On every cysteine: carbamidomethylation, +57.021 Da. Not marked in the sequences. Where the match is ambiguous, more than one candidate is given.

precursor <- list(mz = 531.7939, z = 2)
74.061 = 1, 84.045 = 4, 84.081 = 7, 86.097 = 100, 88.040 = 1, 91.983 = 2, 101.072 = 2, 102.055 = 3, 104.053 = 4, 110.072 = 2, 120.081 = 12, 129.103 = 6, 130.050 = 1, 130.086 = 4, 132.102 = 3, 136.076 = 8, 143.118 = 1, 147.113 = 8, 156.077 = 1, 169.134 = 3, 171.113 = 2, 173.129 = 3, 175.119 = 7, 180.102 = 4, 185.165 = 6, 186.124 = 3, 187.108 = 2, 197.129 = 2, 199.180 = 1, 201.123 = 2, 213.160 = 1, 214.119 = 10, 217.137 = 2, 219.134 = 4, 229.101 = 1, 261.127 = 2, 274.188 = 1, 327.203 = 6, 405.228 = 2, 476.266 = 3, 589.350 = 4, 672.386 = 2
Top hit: (carb)-GILM(ox)IAMVR
Probability: 90%
Mods: carbamylation on the N-terminus and oxidation on M4; Molecular formula: C45H83N13O12S2; Calculated monoisotopic mass: 1061.5726 Da; Precursor error: +0.6 ppm; Explained intensity: 59%; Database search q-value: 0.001; Species: Vibrio anguillarum; Neutral mass: 1061.573 Da
Annotated peaks: 86.097 -> imm(L/I), 104.053 -> imm(M), 175.119 -> y1, 186.124 -> a2, 214.119 -> b2, 261.127 -> internal LM(ox), 274.188 -> y2, 327.203 -> b3, 405.228 -> y3, 476.266 -> y4, 589.350 -> y5, 672.386 -> y6-CH4SO

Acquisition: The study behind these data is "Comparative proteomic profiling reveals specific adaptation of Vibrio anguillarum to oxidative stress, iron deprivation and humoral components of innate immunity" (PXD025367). The sample originates from Vibrio anguillarum. Cultures in LB with 2% salt (LBs20) at 25°C harvested at several OD600 values or grown in M9va with salmon serum; pellet and secretome separated, bead homogenization, TCA precipitation, trypsin digestion, nanoLC-MS/MS on Ultimate 3000 with Q Exactive. Proteins were subjected to digestion with trypsin. Tandem mass spectra were obtained on Q Exactive by means of HCD fragmentation.